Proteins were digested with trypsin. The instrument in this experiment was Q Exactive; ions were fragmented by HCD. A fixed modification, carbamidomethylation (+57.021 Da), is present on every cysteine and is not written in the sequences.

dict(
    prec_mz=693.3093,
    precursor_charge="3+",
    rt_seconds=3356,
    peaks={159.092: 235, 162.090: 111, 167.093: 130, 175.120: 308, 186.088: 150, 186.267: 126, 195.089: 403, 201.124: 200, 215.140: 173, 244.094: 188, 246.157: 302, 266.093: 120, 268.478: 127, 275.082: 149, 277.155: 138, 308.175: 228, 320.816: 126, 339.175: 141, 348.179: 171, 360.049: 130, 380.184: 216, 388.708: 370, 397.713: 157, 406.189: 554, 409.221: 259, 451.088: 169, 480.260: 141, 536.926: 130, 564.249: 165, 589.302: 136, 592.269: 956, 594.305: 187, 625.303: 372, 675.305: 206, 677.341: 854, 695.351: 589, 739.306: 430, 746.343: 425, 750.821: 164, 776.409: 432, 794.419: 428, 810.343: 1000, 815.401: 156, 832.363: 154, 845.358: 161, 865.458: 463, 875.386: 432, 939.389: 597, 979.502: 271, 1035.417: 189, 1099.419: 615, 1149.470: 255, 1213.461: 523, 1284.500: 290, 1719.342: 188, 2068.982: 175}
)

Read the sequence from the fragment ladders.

A precursor at m/z 693.3093 with charge 3+ means a neutral mass of 2076.906 Da.

Reading from the C-terminal end, the y series starts at water plus a proton (19.018):
y1 175.120: +156.102 = R
y2 246.157: +71.037 = A
y3 406.189: +160.032 = C(+57.02)
y4 592.269: +186.080 = W
y5 739.306: +147.037 = M(+15.99)
y6 810.343: +71.037 = A
y7 939.389: +129.046 = E
y8 1099.419: +160.030 = C(+57.02)
y9 1213.461: +114.042 = N
y10 1284.500: +71.039 = A
From: last y ion; to: whole peptide (MH+); difference: 793.41 = an open gap

Series: b; read from: N-terminus; start: a proton (1.007):
b2 195.089: +194.082 = a gap that fits G + H (order open)
b3 308.175: +113.086 = L/I
b4 409.221: +101.046 = T
b5 480.260: +71.039 = A
b? 594.305: +114.045 = perhaps N, or G + G
b? 695.351: +101.046 = T
b? 794.419: +99.068 = V
b? 865.458: +71.039 = A
b? 979.502: +114.044 = N

That gives [194.082 Da]LTA[114.045 Da]TVANCEAM[Oxidation]WCAR; these steps do not settle the rest. Each L may be isoleucine.

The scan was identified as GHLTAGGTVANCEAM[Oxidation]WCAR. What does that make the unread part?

The gap of 194.082 is GH, calculated 194.080.
The gap of 114.045 is GG, calculated 114.043.
Total: 2076.893 Da calculated, 2076.906 Da from the precursor.

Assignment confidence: confident, 99%
Peak identities:
810.343 → y6+
592.269 → y4+
677.341 → b8-H2O+
1099.419 → y8+
939.389 → y7+
695.351 → b8+
406.189 → y3+
1213.461 → y9+
865.458 → b10+
776.409 → b9-H2O+
875.386 → y7-CH4SO+
739.306 → y5+
794.419 → b9+
746.343 → y6-CH4SO+
195.089 → b2+
388.708 → b9-H2O++
175.120 → y1+
246.157 → y2+
1284.500 → y10+
979.502 → b11+
409.221 → b4+
1149.470 → y9-CH4SO+
159.092 → immonium W
308.175 → b3+
675.305 → y5-CH4SO+
201.124 → internal TV
1035.417 → y8-CH4SO+
594.305 → b7+
215.140 → internal LT
348.179 → b8++
397.713 → b9++
186.088 → internal AN
275.082 → internal NC
339.175 → b8-H2O++
480.260 → b5+
167.093 → a2+